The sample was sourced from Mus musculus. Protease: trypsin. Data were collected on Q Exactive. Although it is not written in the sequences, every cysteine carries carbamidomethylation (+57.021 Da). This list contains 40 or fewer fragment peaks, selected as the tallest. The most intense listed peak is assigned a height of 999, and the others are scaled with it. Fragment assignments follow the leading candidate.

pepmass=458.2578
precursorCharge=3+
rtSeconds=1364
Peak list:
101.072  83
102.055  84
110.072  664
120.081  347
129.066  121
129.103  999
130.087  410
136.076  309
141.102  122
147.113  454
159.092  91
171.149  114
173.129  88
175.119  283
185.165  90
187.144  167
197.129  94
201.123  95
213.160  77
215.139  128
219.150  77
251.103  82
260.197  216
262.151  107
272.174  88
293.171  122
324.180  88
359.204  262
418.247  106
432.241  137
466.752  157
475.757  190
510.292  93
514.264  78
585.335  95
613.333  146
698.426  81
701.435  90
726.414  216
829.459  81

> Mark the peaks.
y1+ at 147.11, y2+ at 260.20, y4+ at 510.29, y5++ at 324.18, b4+ at 514.26, b5+ at 613.33, b6+ at 726.41, b7++ at 432.24, b8++ at 475.76, y1-H2O+ at 129.10, y1-NH3+ at 130.09, b8-H2O++ at 466.75, a2+ at 201.12, a5+ at 585.34, VL-CO internal at 185.17, VL internal at 213.16, SY internal at 251.10, imm. E at 102.06, imm. H at 110.07, imm. Y at 136.08

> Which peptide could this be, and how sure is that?
IDREVLHSYLK [99%]

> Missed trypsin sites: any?
The missed-cleavage count is 1, with no cut after R3.

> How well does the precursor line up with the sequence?
The calculated value is m/z 458.2576, and the resulting error is +0.4 ppm.

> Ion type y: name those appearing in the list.
y1, y2, y4 and y5.

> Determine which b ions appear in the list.
b4, b5, b6, b7 and b8.